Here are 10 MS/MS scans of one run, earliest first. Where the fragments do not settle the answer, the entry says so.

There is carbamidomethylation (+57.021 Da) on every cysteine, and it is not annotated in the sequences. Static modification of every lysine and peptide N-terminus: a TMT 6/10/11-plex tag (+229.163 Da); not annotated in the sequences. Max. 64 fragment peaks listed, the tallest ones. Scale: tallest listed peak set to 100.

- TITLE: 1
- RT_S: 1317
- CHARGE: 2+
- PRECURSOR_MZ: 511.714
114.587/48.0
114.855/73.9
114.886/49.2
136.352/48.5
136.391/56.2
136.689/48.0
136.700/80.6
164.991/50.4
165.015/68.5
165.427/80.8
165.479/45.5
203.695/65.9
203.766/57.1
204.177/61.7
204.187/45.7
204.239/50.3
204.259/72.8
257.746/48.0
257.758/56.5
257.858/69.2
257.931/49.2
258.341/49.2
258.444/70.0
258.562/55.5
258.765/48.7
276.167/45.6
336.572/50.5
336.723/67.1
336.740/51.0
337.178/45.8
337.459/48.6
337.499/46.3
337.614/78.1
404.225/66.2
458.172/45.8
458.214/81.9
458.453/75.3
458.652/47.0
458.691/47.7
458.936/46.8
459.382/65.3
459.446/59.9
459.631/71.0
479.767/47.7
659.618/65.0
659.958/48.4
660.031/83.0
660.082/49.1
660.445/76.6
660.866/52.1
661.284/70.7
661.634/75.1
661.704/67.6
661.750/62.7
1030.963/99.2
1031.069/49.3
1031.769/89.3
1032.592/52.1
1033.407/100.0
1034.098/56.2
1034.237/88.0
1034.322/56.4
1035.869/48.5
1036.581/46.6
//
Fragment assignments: none
Possible sequences: no confident match

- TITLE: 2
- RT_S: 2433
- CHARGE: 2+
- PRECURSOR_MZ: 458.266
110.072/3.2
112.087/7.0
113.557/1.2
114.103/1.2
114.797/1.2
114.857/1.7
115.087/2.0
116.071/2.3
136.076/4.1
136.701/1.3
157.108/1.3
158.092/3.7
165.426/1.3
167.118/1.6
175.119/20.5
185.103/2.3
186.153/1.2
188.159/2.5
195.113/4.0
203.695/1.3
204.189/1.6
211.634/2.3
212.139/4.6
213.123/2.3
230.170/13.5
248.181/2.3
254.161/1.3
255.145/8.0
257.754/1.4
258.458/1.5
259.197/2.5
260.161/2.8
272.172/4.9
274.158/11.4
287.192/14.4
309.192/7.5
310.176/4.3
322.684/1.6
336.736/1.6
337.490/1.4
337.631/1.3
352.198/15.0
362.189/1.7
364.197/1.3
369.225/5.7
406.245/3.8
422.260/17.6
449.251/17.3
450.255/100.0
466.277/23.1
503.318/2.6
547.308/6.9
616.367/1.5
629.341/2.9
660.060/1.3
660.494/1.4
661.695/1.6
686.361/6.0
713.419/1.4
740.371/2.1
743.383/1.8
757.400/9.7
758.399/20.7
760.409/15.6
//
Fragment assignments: none
Possible sequences: no confident match

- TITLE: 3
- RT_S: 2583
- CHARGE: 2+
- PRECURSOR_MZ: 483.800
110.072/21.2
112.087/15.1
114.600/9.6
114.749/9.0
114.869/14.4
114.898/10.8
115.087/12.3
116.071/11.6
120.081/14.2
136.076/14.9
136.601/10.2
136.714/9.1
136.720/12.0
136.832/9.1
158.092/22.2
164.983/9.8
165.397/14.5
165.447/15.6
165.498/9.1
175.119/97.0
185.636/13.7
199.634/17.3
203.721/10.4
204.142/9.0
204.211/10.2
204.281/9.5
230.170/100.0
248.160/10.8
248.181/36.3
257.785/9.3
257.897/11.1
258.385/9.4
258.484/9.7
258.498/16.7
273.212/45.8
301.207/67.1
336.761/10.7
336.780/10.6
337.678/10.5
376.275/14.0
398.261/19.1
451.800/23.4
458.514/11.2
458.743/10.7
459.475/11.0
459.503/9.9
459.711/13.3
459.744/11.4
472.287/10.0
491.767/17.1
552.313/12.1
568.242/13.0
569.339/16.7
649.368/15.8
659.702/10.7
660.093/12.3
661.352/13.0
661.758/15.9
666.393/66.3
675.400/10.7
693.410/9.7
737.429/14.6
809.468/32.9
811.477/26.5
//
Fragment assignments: [(175.12, "y1 +R"), (472.29, "y4 +PTV"), (569.34, "y5 +P"), (666.39, "y6 +P"), (301.21, "b1 +A"), (398.26, "b2 +P"), (693.41, "b5 +PPT"), (158.09, "y1-NH3"), (552.31, "y5-NH3"), (649.37, "y6-NH3"), (675.40, "b5-H2O"), (273.21, "a1"), (112.09, "imm(R-NH3)"), (230.17, "cleaved tag")]
Possible sequences:
  APPPTVR (confidence 80%)

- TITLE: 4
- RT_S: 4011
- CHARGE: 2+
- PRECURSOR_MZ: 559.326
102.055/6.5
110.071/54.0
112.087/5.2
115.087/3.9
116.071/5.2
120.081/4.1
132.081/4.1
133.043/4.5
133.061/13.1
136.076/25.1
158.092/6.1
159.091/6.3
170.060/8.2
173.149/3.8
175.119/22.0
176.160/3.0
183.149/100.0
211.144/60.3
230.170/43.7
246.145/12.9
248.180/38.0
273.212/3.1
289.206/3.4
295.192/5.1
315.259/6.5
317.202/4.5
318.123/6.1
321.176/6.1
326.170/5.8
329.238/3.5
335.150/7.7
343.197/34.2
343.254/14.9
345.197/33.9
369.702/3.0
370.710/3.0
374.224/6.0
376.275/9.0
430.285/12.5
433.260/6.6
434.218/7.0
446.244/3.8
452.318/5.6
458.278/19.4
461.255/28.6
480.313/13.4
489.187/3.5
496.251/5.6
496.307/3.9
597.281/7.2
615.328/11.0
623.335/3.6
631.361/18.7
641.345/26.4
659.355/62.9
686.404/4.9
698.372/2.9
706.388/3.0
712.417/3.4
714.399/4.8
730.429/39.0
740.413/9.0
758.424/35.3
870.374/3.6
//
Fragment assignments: none
Possible sequences: not identified

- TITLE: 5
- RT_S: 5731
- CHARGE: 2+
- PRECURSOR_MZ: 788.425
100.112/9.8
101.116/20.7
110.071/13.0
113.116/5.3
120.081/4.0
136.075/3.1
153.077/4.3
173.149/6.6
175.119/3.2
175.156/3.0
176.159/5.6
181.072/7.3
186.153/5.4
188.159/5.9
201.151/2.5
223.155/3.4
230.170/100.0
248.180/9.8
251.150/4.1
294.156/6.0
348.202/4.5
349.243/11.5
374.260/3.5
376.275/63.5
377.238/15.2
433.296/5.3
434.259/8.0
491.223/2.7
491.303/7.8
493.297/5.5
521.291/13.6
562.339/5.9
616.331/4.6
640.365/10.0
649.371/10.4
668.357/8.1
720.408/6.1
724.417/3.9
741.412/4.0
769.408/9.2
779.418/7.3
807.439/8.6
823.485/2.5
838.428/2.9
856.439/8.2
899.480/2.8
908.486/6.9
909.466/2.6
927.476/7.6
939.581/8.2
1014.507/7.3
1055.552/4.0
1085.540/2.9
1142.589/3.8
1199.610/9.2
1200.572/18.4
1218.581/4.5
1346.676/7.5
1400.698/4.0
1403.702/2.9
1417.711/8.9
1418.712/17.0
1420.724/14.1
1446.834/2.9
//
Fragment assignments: [(376.28, "y1 +K"), (491.30, "y2 +D"), (562.34, "y3 +A"), (649.37, "y4 +S"), (720.41, "y5 +A"), (807.44, "y6 +S"), (908.49, "y7 +T"), (1055.55, "y8 +F"), (1142.59, "y9 +S"), (1199.61, "y10 +G"), (377.24, "b1 +F"), (434.26, "b2 +G"), (521.29, "b3 +S"), (668.36, "b4 +F"), (769.41, "b5 +T"), (856.44, "b6 +S"), (927.48, "b7 +A"), (1014.51, "b8 +S"), (1085.54, "b9 +A"), (1200.57, "b10 +D"), (838.43, "b6-H2O"), (909.47, "b7-H2O"), (349.24, "a1"), (493.30, "a3"), (640.37, "a4"), (741.41, "a5"), (899.48, "a7"), (779.42, "p-H2O++"), (120.08, "imm(F)"), (230.17, "cleaved tag")]
Possible sequences:
  FGSFTSASADK (confidence 99%)
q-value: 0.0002

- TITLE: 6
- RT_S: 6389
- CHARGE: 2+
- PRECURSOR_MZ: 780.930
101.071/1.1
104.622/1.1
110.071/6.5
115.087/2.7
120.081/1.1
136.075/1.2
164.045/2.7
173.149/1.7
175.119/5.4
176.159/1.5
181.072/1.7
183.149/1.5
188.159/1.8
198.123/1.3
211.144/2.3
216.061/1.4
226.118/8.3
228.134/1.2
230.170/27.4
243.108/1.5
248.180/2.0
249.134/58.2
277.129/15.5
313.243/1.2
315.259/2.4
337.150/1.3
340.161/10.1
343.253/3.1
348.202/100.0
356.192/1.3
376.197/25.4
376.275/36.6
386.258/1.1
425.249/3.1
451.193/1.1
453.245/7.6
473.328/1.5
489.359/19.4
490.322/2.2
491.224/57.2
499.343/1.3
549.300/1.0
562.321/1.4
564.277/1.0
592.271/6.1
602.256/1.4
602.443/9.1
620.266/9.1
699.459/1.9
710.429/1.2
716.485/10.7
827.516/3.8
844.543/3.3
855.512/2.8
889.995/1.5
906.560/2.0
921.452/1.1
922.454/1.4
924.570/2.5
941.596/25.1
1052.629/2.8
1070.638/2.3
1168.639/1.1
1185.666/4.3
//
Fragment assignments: none
Possible sequences: unidentified

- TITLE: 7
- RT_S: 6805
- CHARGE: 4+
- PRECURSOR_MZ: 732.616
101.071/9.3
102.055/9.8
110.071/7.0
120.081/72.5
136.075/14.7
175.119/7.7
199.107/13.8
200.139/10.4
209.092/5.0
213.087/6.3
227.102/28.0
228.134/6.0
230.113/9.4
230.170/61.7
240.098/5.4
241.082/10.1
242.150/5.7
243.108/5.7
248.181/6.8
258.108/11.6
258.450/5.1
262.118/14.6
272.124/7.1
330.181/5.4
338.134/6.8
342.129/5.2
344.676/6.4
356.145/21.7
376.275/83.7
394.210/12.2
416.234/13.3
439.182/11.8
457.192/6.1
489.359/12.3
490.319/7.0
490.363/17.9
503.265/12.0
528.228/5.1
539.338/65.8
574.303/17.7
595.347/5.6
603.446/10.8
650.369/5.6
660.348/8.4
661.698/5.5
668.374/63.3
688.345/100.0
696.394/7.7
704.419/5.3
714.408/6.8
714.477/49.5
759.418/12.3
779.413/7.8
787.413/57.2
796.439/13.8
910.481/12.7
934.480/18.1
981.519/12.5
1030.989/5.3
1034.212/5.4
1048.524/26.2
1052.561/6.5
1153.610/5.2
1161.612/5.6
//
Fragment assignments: none
Possible sequences: no reliable match

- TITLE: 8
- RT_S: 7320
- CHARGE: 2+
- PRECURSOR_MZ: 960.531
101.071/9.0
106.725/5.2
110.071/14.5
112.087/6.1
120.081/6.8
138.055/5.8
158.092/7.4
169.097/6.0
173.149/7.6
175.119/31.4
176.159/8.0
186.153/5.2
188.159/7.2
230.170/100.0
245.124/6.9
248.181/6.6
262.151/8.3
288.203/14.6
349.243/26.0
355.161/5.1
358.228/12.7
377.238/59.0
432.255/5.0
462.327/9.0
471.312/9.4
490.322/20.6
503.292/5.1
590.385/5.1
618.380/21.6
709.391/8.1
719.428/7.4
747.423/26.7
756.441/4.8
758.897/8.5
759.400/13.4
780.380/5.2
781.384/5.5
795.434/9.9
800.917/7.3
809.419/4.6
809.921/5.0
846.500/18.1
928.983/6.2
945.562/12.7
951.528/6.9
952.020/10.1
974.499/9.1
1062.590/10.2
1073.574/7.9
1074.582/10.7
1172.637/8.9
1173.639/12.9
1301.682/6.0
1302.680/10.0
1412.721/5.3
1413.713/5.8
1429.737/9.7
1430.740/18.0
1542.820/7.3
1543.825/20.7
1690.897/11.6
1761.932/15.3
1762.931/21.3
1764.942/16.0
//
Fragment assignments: none
Possible sequences: no reliable match

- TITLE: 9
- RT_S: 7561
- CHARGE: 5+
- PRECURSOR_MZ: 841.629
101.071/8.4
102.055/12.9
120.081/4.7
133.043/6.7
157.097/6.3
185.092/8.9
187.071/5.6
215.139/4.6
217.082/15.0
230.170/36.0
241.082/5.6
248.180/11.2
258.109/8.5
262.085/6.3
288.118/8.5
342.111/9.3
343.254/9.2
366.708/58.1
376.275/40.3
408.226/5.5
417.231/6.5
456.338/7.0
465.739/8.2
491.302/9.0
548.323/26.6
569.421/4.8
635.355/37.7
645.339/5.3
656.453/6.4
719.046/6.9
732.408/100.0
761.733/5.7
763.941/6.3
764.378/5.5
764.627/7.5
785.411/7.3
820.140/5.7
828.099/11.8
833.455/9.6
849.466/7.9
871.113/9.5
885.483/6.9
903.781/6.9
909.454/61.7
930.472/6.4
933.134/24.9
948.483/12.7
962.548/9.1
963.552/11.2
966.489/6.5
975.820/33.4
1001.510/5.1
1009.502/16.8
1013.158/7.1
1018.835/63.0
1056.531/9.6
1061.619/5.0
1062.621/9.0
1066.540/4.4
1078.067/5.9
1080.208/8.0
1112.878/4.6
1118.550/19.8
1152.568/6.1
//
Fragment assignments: none
Possible sequences: none found

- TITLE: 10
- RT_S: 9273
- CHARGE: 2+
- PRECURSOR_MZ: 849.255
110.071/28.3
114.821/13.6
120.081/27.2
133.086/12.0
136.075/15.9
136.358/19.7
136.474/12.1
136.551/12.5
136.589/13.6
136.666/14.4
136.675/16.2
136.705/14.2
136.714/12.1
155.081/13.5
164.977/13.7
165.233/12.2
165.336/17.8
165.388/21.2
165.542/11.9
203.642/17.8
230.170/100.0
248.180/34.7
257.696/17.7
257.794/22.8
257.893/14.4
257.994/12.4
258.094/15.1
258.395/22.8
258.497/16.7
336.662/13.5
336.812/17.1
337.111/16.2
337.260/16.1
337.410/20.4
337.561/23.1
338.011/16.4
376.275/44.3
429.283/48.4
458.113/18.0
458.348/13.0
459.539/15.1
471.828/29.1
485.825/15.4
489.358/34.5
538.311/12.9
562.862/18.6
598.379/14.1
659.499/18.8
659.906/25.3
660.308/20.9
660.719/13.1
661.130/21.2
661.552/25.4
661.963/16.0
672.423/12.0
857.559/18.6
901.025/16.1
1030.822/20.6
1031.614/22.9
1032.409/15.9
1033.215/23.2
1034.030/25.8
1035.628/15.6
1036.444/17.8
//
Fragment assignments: none
Possible sequences: unassigned

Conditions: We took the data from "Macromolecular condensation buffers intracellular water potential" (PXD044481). This sample is of Mus musculus origin. Cleavage enzyme: trypsin. Mass spectrometer: Q Exactive. Fragmentation method: HCD.